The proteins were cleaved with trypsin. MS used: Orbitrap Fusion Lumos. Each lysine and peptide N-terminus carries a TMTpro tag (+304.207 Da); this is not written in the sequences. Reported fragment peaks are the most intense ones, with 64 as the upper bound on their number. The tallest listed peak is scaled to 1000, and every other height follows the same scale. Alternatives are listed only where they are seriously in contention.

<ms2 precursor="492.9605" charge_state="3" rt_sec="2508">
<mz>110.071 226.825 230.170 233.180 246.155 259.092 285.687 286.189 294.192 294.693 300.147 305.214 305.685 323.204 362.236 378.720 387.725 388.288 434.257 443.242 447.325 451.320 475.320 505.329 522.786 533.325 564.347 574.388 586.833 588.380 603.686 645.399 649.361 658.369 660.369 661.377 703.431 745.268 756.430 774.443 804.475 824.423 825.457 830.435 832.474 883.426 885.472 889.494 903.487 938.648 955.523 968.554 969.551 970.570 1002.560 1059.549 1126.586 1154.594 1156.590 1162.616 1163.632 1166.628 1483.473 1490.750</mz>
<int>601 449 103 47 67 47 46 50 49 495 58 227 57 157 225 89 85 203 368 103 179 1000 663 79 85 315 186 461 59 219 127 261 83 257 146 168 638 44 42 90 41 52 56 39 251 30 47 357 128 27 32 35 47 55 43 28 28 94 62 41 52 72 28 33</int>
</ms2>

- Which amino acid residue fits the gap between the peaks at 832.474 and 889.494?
  The interval measures 57.020 and matches glycine (G), residue mass 57.021.

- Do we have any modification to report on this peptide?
  None to report.

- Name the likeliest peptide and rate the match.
  GIVEEGHK [99%]

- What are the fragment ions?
    110.071 imm(H)
  259.092 internal EE
  294.693 y2(2+)
  305.214 tag ion
  323.204 y3(2+)
  362.236 b1
  378.720 y4-H2O(2+)
  387.725 y4(2+)
  443.242 y5-H2O(2+)
  447.325 a2
  451.320 y1
  475.320 b2
  574.388 b3
  588.380 y2
  645.399 y3
  703.431 b4
  756.430 y4-H2O
  774.443 y4
  804.475 a5
  832.474 b5
  885.472 y5-H2O
  889.494 b6
  903.487 y5
  1002.560 y6

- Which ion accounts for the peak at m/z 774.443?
  Ion: y4. m/z: 774.443. Corresponds to the last 4 residues (EGHK), charge 1+.